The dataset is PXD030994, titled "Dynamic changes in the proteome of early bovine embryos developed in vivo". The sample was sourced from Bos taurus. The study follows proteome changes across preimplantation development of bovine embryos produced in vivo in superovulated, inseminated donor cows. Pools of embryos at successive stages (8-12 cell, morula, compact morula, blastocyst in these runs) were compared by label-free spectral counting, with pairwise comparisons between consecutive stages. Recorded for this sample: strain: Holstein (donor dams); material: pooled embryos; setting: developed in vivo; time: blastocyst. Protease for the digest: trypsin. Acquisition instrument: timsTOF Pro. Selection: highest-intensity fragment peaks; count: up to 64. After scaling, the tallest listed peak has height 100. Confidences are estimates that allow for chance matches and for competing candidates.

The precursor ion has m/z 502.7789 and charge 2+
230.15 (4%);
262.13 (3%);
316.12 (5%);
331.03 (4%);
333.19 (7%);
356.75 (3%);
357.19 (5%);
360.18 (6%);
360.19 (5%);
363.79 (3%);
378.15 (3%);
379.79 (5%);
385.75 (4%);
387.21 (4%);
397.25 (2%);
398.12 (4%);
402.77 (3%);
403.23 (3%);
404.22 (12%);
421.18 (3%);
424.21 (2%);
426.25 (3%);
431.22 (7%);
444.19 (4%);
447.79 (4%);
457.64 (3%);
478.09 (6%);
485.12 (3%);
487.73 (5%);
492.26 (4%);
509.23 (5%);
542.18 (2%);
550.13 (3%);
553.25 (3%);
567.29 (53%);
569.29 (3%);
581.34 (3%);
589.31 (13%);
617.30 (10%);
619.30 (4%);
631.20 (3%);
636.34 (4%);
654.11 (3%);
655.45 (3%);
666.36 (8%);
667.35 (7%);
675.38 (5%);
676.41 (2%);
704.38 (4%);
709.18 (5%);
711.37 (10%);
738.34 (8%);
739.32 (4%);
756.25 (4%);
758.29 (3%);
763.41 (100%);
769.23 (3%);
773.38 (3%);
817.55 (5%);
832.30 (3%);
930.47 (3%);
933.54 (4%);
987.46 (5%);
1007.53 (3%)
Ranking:
* AGIPVYAWK	99%
Modified residues: none
Theoretical neutral mass: 1003.5491 Da
Matched intensity: 45%
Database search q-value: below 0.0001
Source protein: Adenosylhomocysteinase (AHCY, Q3MHL4)
Position in protein: 95-103
Order taken from the database: A1-I3, W8-K9
What each peak is: 333.19 = y(2), 360.19 = int(PVY), 404.22 = y(3), 567.29 = y(4), 617.30 = int(PVYAW), 666.36 = y(5), 763.41 = y(6)